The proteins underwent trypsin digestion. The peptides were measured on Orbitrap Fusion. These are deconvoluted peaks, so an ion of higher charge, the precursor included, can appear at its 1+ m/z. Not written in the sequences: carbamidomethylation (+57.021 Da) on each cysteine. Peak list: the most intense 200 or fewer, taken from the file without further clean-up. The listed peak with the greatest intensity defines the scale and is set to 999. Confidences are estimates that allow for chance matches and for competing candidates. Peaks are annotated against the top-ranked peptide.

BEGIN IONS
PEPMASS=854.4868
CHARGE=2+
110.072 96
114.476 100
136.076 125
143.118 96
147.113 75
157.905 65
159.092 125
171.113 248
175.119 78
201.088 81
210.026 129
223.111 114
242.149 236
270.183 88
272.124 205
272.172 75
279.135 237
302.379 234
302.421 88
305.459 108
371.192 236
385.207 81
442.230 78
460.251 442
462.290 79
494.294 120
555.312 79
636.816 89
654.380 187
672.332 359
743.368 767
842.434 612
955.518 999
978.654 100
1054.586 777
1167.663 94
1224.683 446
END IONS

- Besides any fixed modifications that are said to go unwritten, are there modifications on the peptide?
  None to report.

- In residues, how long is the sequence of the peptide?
  It contains 17 residues.

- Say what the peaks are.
  y1 +R = 175.119, y2 +P = 272.172, y4 +TS = 460.251, y6 +PD = 672.332, y7 +A = 743.368, y8 +V = 842.434, y9 +L = 955.518, y10 +V = 1054.586, y11 +L = 1167.663, y12 +G = 1224.683, b2 +VA = 171.113, b3 +A = 242.149, b4 +E = 371.192, b7 +LGL = 654.380, a2 = 143.118, AE internal = 201.088, AAE internal = 272.124, AAEL internal = 385.207

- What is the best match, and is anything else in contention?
  - VAAELGLVLVAPDTSPR	99%

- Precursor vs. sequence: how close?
  Expected m/z 854.4856; deviation +1.4 ppm.

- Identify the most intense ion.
  m/z 955.518 is identified as y9, representing the last 9 residues (LVAPDTSPR), charge 1+.

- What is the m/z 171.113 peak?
  m/z 171.113, ion b2, the first 2 residues (VA), charge 1+.

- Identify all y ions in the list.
  y1, y2, y4, y6, y7, y8, y9, y10, y11 and y12.